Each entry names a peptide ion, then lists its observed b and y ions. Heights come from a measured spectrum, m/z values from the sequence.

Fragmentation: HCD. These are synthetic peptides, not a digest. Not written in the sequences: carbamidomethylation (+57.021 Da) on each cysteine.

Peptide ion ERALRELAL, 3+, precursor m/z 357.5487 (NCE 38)
132.1019	68	y1
203.1390	6	y2
286.1510	28	b2
313.6903	100	b5++
357.1881	6	b3
378.2116	82	b6++
434.7536	15	b7++
470.2722	31	b4
868.4999	7	b7

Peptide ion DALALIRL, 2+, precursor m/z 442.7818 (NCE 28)
132.1019	1	y1
187.0713	29	b2
257.6892	1	y4++
288.2030	7	y2
293.2078	1	y5++
300.1554	24	b3
349.7498	6	y6++
371.1925	10	b4
385.2683	1	y7++
401.2871	23	y3
484.2766	1	b5
514.3712	54	y4
585.4083	100	y5
698.4923	28	y6
753.4617	1	b7
769.5294	1	y7

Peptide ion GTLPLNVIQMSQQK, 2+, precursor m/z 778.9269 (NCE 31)
147.1128	9	y1
159.0764	3	b2
275.1714	8	y2
369.2133	6	b4
403.2299	6	y3
490.2620	31	y4
621.3025	42	y5
643.3503	74	y11++
695.4086	2	b7
699.8923	13	y12++
749.3610	51	y6
862.4451	100	y7
961.5135	35	y8
1075.5564	74	y9
1188.6405	25	y10
1285.6932	66	y11